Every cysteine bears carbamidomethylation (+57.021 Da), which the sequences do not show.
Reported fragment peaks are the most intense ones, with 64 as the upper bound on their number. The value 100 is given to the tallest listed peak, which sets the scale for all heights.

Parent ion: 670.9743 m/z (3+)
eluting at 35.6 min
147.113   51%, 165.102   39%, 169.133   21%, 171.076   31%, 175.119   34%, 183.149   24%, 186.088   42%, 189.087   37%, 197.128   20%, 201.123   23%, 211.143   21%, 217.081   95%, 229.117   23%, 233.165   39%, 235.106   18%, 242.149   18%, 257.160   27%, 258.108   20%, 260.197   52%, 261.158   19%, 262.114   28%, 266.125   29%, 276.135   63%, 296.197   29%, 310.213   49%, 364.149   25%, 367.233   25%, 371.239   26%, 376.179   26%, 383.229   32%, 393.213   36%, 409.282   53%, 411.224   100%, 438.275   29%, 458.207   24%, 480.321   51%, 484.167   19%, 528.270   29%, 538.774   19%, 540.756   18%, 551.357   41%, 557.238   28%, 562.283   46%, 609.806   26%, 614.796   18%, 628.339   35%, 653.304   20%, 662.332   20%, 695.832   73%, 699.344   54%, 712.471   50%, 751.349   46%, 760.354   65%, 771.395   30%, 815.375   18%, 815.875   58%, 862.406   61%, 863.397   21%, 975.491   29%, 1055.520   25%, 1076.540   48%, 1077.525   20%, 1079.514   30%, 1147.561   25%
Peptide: TDFQEGDAATLYHSVNDK
How sure: 99%
Mods: none
Monoisotopic mass: 2009.8967 Da
Cleavages seen: 13 of 17
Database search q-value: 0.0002
Protein match: Persulfide dioxygenase ETHE1, mitochondrial (PSYICH_LOCUS4897, A0A9P0CHT2)
Residues: 172-189
Protein's organism: Psylliodes chrysocephalus
Measured neutral mass: 2009.901 Da
Annotation: y1 = 147.113; y3 = 376.179; y5 = 562.283; y6 = 699.344; y7 = 862.406; y8 = 975.491; y9 = 1076.540; y9++ = 538.774; y10 = 1147.561; y11++ = 609.806; y13++ = 695.832; y14++ = 760.354; b2 = 217.081; b3 = 364.149; y14-H2O++ = 751.349; y15-H2O++ = 815.375; y15-NH3++ = 815.875; a2 = 189.087; internal DAA = 258.108

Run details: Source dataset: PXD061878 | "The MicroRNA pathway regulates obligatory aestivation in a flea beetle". The biological material was derived from Psylliodes chrysocephalus. Sample conditions: material: whole body, adult females (pool of 4). Digestion protease: trypsin. Instrument used: Q Exactive. Fragmentation used: HCD.